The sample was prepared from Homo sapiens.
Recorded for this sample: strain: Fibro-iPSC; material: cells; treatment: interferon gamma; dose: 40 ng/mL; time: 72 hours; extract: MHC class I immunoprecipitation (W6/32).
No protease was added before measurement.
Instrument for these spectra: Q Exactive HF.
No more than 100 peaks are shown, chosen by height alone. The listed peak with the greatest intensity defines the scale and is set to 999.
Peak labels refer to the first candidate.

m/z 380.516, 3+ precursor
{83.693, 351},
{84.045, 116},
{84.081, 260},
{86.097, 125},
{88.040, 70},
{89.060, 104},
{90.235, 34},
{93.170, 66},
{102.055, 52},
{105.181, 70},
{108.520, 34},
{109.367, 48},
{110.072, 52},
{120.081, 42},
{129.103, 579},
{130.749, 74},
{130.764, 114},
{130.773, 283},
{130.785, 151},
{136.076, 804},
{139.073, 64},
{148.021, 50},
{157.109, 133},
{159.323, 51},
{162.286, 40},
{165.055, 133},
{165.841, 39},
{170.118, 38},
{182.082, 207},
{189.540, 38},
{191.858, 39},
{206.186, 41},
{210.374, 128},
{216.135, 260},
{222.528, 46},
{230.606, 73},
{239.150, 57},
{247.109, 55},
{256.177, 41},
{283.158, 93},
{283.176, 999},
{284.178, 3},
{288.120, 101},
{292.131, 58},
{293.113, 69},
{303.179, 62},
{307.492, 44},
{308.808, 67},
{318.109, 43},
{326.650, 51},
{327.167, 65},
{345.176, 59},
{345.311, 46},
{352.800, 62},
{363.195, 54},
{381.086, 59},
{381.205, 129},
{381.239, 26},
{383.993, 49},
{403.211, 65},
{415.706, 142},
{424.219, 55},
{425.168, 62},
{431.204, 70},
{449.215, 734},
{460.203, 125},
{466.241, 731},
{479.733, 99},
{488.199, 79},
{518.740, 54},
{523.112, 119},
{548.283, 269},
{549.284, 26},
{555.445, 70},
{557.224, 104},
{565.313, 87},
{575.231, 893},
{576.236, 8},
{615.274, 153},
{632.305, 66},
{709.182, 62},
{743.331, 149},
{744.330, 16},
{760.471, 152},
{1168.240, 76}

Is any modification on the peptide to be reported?
Nope.

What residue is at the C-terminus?
It is tyrosine (Y).

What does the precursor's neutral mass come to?
The m/z less the proton mass (1.00728), all multiplied by 3, is 1138.526 Da.

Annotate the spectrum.
575.231 b5+, 136.076 immonium Y, 449.215 y3-NH3+, 466.241 y3+, 548.283 y4-NH3+, 216.135 b2+, 84.081 immonium K-NH3, 182.082 y1+, 415.706 b7++, 460.203 b4+, 84.045 immonium E-H2O, 557.224 b5-H2O+, 288.120 b5++, 479.733 b8++, 283.158 y4++, 565.313 y4+, 488.199 KEDD internal, 230.606 b4++, 88.040 immonium D, 293.113 y2-NH3+, 308.808 y7+++, 327.167 b3-H2O+, 345.176 b3+, 292.131 y2-H2O+, 102.055 immonium E, 256.177 VR internal, 549.284 y4-NH3+ iso1, 576.236 b5+ iso1

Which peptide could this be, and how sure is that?
SKEDDVRQY (almost certain)